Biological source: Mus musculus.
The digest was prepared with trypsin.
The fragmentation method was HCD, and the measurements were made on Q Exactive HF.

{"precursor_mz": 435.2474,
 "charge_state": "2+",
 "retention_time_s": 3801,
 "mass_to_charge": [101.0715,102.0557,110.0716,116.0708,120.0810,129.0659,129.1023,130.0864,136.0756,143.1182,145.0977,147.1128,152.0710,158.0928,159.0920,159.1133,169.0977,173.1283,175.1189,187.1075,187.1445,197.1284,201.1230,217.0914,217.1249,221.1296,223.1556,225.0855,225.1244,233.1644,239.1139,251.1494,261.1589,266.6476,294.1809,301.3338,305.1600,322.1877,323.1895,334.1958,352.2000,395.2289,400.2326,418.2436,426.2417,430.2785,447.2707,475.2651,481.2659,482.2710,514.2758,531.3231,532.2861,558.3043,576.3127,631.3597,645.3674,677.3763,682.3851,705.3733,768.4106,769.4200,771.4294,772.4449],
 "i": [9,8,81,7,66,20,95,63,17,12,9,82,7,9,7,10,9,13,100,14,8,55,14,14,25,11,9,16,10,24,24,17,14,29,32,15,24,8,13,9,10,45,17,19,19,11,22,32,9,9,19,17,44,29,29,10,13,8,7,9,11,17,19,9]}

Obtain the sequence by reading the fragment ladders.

Taking the precursor at m/z 435.2474 with its charge of 2+, we get a neutral mass of 868.480 Da.

y series (read from the C-terminus; start 19.018, water plus a proton):
y1 147.1128: +128.0950 = K
y2 294.1809: +147.0681 = F
y3 395.2289: +101.0480 = T
y4 532.2861: +137.0572 = H
y5 645.3674: +113.0813 = L/I
How far from the last y ion to MH+? 224.12 = an unresolved gap

From a start of one proton (1.007), the b ions read from the N-terminal end:
b? 225.1244: +224.1171 = an unresolved gap
b? 475.2651: +250.1407 = a gap (could be H + L/I, in either order)
b? 576.3127: +101.0476 = T
From the end of the b ladder to the whole peptide (MH+, less water): 275.16 = a gap (could be F + K, in either order)

These singly charged ions give only part of the sequence: [gap 224.1171]LHTFK. I and L are not distinguished.

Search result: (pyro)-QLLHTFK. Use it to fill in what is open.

Gap 224.1171 -> (pyro)-QL (224.116)
Calculated mass 868.481 Da; observed 868.480 Da.

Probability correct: 0.99
Annotated peaks:
101.0715 → imm Q
110.0716 → imm H
120.0810 → imm F
129.1023 → y1-H2O
130.0864 → y1-NH3
147.1128 → y1
197.1284 → a2
223.1556 → internal LH-CO
225.1244 → b2
239.1139 → internal HT
251.1494 → internal LH
266.6476 → y4²⁺
294.1809 → y2
323.1895 → y5²⁺
352.2000 → internal LHT
395.2289 → y3
426.2417 → precursor-H2O²⁺
447.2707 → a4
475.2651 → b4
514.2758 → y4-H2O
532.2861 → y4
558.3043 → b5-H2O
576.3127 → b5
645.3674 → y5
705.3733 → b6-H2O